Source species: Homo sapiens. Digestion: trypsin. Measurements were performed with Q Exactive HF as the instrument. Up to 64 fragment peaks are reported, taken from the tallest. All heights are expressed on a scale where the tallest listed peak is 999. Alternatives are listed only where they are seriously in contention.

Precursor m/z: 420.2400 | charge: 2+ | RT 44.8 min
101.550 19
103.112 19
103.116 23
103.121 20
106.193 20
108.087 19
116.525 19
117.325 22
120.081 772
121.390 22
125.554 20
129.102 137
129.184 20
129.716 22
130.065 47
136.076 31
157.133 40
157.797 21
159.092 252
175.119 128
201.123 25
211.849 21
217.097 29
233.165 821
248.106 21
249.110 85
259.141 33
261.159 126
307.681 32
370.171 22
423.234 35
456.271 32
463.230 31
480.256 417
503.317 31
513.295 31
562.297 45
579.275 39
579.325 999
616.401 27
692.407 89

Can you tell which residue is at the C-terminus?
R (arginine).

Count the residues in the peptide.
7 amino acid residues.

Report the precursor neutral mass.
838.465 Da, the result of (m/z minus 1.00728) times 2.

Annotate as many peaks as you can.
ion	m/z
y1	175.119
y3	423.234
y4	480.256
y5	579.325
y6	692.407
b2	261.159
y2-NH3	259.141
y4-NH3	463.230
y5-NH3	562.297
a2	233.165
Imm-F	120.081

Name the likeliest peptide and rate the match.
FIVGFTR
Probability: 90%
Other candidates: none

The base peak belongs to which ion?
m/z 579.325 is labelled y5, which refers to the last 5 residues (VGFTR), charge 1+.